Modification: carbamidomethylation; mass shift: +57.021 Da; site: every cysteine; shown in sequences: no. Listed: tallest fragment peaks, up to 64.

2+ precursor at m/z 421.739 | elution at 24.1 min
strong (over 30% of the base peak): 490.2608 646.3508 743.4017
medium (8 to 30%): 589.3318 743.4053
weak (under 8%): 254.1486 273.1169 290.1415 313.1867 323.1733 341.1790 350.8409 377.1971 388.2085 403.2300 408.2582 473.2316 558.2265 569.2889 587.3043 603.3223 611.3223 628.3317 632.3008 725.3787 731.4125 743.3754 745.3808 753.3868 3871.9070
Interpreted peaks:
290.1415 → y2
403.2300 → y3
490.2608 → y4
589.3318 → y5
646.3508 → y6
743.4053 → y7
254.1486 → b3
273.1169 → y2-NH3
473.2316 → y4-NH3
628.3317 → y6-H2O
341.1790 → int. PGVS
569.2889 → int. PGVSID
Rank 1: VPGVSIDR
Reliability: confident
Modifications: none | Explained intensity: 76% | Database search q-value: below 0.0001 | Neutral mass: 841.463 Da | Residues whose order the peaks leave open: D7-R8

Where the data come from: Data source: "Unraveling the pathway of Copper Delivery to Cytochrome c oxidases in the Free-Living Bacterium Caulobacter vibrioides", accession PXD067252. The sample was taken from Caulobacter vibrioides NA1000. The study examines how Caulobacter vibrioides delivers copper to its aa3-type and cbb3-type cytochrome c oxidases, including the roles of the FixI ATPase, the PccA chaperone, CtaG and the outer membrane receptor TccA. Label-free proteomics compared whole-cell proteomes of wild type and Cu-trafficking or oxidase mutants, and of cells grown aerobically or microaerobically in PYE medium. The proteins had been digested by trypsin. Source instrument: timsTOF Pro.